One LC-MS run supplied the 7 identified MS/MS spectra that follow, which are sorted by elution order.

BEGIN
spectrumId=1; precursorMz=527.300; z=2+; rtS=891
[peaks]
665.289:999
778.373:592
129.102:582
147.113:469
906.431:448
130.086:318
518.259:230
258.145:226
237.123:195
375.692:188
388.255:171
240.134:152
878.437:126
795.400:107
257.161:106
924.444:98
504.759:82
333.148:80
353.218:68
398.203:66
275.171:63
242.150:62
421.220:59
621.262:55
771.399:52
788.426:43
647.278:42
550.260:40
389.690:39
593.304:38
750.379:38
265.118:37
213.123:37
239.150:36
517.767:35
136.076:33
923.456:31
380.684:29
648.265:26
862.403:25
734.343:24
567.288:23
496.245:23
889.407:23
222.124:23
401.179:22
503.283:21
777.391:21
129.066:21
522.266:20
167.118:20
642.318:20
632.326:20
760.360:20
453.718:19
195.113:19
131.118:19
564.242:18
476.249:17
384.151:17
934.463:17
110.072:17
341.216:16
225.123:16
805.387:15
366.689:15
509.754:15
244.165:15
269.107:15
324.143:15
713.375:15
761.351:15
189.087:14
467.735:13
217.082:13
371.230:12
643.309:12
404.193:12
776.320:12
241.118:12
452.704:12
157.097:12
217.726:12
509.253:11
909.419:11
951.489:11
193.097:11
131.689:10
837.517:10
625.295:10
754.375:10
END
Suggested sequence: SESIKPAPPK - 0.85
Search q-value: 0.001; Source protein: Nucleolar complex-associated protein 3 (A0A0F7SE91)
Marked peaks:
147.113 → y1 +K
244.165 → y2 +P
341.216 → y3 +P
837.517 → y8
217.082 → b2 +SE
713.375 → b7
129.102 → y1-H2O
130.086 → y1-NH3
189.087 → a2
Probable second peptide in the scan: TYREDLQK (2+), giving b2 265.118, y2 275.171, y3 388.255, b3 421.220, y4 503.283, b4 550.260, y5 632.326, b5 665.289, b6 778.373, y6 788.426, b7 906.431, y7 951.489

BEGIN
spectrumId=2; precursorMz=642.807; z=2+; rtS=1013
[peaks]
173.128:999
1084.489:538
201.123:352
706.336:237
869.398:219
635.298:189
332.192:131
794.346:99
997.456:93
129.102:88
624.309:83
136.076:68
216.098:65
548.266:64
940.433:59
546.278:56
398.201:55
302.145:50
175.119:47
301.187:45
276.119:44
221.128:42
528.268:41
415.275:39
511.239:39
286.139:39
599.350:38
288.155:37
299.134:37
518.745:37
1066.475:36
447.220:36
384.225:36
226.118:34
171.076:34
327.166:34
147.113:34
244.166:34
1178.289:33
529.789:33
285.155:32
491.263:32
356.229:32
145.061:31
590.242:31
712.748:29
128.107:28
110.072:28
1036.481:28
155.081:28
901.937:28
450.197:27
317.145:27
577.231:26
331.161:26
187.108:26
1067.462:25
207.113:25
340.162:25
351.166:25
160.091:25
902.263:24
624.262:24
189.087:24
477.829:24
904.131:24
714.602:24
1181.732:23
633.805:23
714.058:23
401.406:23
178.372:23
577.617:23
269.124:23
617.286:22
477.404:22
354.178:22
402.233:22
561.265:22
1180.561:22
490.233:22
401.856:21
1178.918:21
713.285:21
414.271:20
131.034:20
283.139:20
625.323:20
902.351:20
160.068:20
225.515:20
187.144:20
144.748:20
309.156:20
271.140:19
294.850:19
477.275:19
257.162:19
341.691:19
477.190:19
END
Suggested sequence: TVSGAYASTDGQK - 0.99
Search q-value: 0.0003; Source protein: Inositol-1,4,5-triphosphate 5-phosphatase (Synaptojanin), INP51/INP52/INP53 family (A0A0F7SF21)
Marked peaks:
147.113 → y1 +K
332.192 → y3 +GQ
447.220 → y4 +D
548.266 → y5 +T
635.298 → y6 +S
706.336 → y7 +A
869.398 → y8 +Y
940.433 → y9 +A
997.456 → y10 +G
1084.489 → y11 +S
201.123 → b2 +TV
288.155 → b3 +S
129.102 → y1-H2O
257.162 → y2-H2O
617.286 → y6-H2O
1066.475 → y11-H2O
1067.462 → y11-NH3
327.166 → b4-H2O
398.201 → b5-H2O
561.265 → b6-H2O
173.128 → a2
633.805 → prec-H2O++
145.061 → int SG
171.076 → int ST-H2O
187.108 → int VS
189.087 → int ST
216.098 → int SGA
136.076 → Imm-Y

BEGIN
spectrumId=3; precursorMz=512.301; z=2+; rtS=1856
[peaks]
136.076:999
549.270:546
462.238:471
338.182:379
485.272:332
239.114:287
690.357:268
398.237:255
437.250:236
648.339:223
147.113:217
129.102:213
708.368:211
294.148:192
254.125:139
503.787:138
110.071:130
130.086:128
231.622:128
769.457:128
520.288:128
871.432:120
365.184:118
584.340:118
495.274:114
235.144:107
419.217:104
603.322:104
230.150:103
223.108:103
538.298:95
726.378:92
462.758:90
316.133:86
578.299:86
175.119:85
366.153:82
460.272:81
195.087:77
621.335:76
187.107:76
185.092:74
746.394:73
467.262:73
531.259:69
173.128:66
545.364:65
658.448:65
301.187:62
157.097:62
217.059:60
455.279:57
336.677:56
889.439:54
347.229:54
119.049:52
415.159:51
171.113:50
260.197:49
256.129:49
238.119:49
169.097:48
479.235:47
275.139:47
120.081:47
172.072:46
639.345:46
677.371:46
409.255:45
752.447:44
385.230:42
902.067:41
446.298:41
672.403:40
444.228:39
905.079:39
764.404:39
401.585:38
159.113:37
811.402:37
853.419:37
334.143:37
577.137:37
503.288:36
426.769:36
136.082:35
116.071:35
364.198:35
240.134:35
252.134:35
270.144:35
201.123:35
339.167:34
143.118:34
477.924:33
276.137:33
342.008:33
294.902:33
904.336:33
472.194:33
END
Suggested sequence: NGGHIVVSIK - 0.90
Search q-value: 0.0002; Source protein: rRNA 2'-O-methyltransferase fibrillarin (A0A0F7SJM5)
Marked peaks:
147.113 → y1 +K
260.197 → y2 +I
347.229 → y3 +S
446.298 → y4 +V
545.364 → y5 +V
658.448 → y6 +I
426.769 → y8++ +GH
455.279 → y9++ +G
172.072 → b2 +NG
366.153 → b4 +GH
479.235 → b5 +I
578.299 → b6 +V
677.371 → b7 +V
764.404 → b8 +S
129.102 → y1-H2O
130.086 → y1-NH3
746.394 → b8-H2O
503.787 → prec-NH3++
110.071 → Imm-H
Probable second peptide in the scan: THVVTTSYVSPAM[+15.9949]K (3+), giving b2 239.114, y2 294.148, b3 338.182, y3 365.184, b4 437.250, y4 462.238, b5 538.298, y5 549.270, b6 639.345, y6 648.339, b7 726.378, y7 811.402, b8 889.439

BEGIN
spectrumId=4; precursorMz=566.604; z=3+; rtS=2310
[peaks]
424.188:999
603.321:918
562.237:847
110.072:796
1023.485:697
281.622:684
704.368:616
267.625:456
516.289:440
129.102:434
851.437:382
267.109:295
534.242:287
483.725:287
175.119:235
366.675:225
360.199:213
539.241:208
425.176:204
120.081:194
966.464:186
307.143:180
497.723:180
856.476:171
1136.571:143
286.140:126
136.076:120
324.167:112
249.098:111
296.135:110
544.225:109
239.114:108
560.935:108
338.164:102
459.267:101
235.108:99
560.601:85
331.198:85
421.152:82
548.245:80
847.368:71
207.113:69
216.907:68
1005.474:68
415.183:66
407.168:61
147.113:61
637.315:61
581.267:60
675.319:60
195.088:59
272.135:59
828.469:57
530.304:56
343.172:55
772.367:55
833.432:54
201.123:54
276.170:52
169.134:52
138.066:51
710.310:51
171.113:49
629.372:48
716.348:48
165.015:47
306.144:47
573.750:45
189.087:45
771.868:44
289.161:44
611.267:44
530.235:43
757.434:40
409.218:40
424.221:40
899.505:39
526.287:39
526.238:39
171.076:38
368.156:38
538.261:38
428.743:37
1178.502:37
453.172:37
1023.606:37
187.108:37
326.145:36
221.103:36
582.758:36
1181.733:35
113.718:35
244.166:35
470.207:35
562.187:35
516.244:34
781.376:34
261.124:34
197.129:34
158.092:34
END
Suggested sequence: HETGHIGDFTSGVANR - 0.99
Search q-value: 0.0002; Source protein: Glutamine synthetase (A0A0F7SH52)
Marked peaks:
175.119 → y1 +R
289.161 → y2 +N
360.199 → y3 +A
459.267 → y4 +V
516.289 → y5 +G
603.321 → y6 +S
704.368 → y7 +T
851.437 → y8 +F
966.464 → y9 +D
1023.485 → y10 +G
1136.571 → y11 +I
637.315 → y12++ +H
716.348 → y14++ +TG
267.109 → b2 +HE
368.156 → b3 +T
425.176 → b4 +G
562.237 → b5 +H
281.622 → b5++
675.319 → b6 +I
338.164 → b6++
366.675 → b7++ +G
847.368 → b8 +D
424.188 → b8++
497.723 → b9++ +F
548.245 → b10++ +T
158.092 → y1-NH3
272.135 → y2-NH3
343.172 → y3-NH3
833.432 → y8-H2O
1005.474 → y10-H2O
771.868 → y15-H2O++
772.367 → y15-NH3++
249.098 → b2-H2O
407.168 → b4-H2O
544.225 → b5-H2O
415.183 → b8-H2O++
539.241 → b10-H2O++
582.758 → b11-H2O++
611.267 → b12-H2O++
239.114 → a2
534.242 → a5
560.601 → prec-H2O+++
171.076 → int TS-H2O
171.113 → int IG
189.087 → int TS
195.088 → int GH
286.140 → int IGD
296.135 → int TGH
409.218 → int TGHI
110.072 → Imm-H
120.081 → Imm-F
560.935 → prec-H2O+++ isotope
Probable second peptide in the scan: AYAAQVVANAR (2+), giving b2 235.108, b3 306.144, y5 530.304, y6 629.372, y7 757.434, y8 828.469, y9 899.505

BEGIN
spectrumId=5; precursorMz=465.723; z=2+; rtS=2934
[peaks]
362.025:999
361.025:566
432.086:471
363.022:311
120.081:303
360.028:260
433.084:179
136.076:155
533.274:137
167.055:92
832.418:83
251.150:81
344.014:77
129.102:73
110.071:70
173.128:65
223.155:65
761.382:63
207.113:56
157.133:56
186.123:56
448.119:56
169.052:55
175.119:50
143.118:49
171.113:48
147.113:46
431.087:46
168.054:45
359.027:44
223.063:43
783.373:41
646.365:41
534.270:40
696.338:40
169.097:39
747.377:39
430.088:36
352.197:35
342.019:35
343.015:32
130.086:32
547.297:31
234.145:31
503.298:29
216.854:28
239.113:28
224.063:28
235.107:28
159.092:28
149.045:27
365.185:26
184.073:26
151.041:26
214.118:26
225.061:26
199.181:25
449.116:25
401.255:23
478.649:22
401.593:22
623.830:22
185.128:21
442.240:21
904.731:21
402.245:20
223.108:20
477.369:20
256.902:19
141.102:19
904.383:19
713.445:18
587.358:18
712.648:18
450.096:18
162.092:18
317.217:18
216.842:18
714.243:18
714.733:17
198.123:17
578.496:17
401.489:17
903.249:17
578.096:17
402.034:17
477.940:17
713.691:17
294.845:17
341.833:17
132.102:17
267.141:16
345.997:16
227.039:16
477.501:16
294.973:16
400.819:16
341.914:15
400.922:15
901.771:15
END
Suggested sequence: FSYPAMSK - 0.90
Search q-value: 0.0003; Source protein: Translation initiation factor RLI1 (A0A0F7SG42)
Marked peaks:
147.113 → y1 +K
234.145 → y2 +S
365.185 → y3 +M
533.274 → y5 +PA
267.141 → y5++
696.338 → y6 +Y
783.373 → y7 +S
235.107 → b2 +FS
129.102 → y1-H2O
130.086 → y1-NH3
207.113 → a2
120.081 → Imm-F
136.076 → Imm-Y

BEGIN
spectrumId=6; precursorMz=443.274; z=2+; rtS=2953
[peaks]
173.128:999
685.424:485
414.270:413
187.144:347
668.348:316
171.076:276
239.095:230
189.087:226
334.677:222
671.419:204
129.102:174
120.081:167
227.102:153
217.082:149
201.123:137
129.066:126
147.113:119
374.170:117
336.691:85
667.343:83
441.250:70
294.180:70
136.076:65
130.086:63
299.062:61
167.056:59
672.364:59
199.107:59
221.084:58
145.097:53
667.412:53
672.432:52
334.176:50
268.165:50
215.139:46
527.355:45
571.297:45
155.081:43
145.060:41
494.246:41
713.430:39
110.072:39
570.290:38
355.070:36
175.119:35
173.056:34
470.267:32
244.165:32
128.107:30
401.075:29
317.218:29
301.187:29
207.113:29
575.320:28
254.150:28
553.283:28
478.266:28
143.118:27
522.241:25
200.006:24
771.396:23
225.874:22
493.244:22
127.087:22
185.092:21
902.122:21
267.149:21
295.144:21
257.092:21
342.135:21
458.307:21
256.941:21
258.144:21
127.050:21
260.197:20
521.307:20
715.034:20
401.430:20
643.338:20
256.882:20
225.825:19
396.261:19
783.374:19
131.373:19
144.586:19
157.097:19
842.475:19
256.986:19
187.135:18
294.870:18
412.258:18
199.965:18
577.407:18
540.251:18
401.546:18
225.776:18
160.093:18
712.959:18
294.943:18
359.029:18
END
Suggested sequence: TVGTLPGLK - 0.99
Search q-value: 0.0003; Source protein: Ribosomal protein L10/acidic P0 (A0A0F7SZ16)
Marked peaks:
147.113 → y1 +K
260.197 → y2 +L
317.218 → y3 +G
414.270 → y4 +P
527.355 → y5 +L
685.424 → y7 +GT
201.123 → b2 +TV
258.144 → b3 +G
129.102 → y1-H2O
130.086 → y1-NH3
396.261 → y4-H2O
667.412 → y7-H2O
173.128 → a2
268.165 → int LPG

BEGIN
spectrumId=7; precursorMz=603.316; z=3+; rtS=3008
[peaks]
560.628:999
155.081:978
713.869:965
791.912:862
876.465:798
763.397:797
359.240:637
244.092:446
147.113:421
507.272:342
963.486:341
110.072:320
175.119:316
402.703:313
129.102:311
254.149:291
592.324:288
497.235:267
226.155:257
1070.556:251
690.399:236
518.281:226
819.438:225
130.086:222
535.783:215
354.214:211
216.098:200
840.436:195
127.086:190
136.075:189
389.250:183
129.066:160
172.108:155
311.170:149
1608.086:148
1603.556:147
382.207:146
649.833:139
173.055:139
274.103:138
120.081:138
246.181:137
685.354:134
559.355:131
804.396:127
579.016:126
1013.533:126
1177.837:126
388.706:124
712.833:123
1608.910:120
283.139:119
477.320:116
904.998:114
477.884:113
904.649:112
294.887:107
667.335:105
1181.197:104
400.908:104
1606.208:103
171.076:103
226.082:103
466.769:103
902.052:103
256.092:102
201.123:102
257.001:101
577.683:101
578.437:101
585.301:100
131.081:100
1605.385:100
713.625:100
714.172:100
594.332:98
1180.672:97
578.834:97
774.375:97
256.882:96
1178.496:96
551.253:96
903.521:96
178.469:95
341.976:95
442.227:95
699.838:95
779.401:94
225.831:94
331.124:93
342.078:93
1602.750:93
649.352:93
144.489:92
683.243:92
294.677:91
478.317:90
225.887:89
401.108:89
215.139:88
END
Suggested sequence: GAPGVGADIGHINTNSTVK - 0.99
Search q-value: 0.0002; Source protein: Malate dehydrogenase (A0A0F7STL3)
Marked peaks:
147.113 → y1 +K
246.181 → y2 +V
649.352 → y6
763.397 → y7 +N
876.465 → y8 +I
1013.533 → y9 +H
507.272 → y9++
1070.556 → y10 +G
535.783 → y10++
592.324 → y11++ +I
649.833 → y12++ +D
685.354 → y13++ +A
713.869 → y14++ +G
791.912 → y16++ +GV
840.436 → y17++ +P
560.628 → y17+++
129.066 → b2 +GA
283.139 → b4 +PG
382.207 → b5 +V
129.102 → y1-H2O
130.086 → y1-NH3
354.214 → a5
244.092 → int GAD
254.149 → int PGV
311.170 → int PGVG
497.235 → int PGVGAD
110.072 → Imm-H

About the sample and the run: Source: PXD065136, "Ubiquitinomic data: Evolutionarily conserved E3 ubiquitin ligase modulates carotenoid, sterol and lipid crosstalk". The sample comes from Phaffia rhodozyma. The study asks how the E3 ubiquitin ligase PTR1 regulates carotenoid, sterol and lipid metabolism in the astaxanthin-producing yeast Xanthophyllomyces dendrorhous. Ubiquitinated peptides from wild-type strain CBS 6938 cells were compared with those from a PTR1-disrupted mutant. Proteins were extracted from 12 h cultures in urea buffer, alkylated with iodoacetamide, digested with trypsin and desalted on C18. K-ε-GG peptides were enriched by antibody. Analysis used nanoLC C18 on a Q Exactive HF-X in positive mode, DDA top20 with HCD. Digested with trypsin. Run on Q Exactive HF-X, fragmented with HCD.